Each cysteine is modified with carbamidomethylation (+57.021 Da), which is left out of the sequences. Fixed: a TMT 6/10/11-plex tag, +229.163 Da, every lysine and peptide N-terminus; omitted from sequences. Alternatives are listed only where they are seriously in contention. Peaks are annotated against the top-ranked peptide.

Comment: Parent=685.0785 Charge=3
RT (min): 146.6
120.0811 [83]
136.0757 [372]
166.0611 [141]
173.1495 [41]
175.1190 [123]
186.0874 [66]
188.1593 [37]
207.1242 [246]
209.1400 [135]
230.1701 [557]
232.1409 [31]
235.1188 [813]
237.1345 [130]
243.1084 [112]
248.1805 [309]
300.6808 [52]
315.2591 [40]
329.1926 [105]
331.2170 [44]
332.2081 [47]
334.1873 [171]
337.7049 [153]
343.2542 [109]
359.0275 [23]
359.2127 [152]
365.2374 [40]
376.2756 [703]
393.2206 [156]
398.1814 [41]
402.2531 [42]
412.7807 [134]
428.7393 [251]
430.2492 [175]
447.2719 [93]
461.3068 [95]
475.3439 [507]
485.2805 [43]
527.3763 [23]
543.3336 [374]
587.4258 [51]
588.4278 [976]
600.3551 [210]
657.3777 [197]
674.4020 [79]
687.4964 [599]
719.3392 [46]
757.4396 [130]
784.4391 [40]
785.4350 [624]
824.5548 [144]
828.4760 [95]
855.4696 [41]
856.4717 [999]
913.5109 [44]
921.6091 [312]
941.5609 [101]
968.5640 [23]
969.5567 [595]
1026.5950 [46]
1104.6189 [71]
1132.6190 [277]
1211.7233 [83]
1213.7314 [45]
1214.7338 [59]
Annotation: 376.2756 is y1 | 475.3439 is y2 | 588.4278 is y3 | 687.4964 is y4 | 824.5548 is y5 | 412.7807 is y5^2 | 921.6091 is y6 | 461.3068 is y6^2 | 359.2127 is b1 | 430.2492 is b2 | 543.3336 is b3 | 600.3551 is b4 | 657.3777 is b5 | 785.4350 is b6 | 856.4717 is b7 | 969.5567 is b8 | 1132.6190 is b9 | 331.2170 is a1 | 402.2531 is a2 | 757.4396 is a6 | 828.4760 is a7 | 941.5609 is a8 | 1104.6189 is a9 | 186.0874 is internal GQ | 207.1242 is internal PH-CO | 209.1400 is internal HV-CO | 235.1188 is internal PH | 237.1345 is internal HV | 243.1084 is internal GGQ | 334.1873 is internal PHV | 398.1814 is internal YPH | 447.2719 is internal PHVL | 136.0757 is immonium Y | 230.1701 is tag ion
Candidate: EALGGQALYPHVLVK (prob. 99%)
Mass error: -0.0 ppm | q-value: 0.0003 | From protein: Heterogeneous nuclear ribonucleoprotein U-like protein 1 (HNRNPUL1, Q9BUJ2) | Position in protein: 361-375 | Observed mass: 2052.214 Da

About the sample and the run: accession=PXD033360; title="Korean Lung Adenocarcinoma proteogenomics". Sample: Homo sapiens. Sample details: material: lung tissue; clinical group: never-smoker lung adenocarcinoma without EGFR or ALK alteration; extract: tryptic peptides, high-pH reversed-phase fraction, global proteome; fraction: 12. The peptides come from proteins digested with trypsin. Which instrument and fragmentation? Q Exactive and HCD.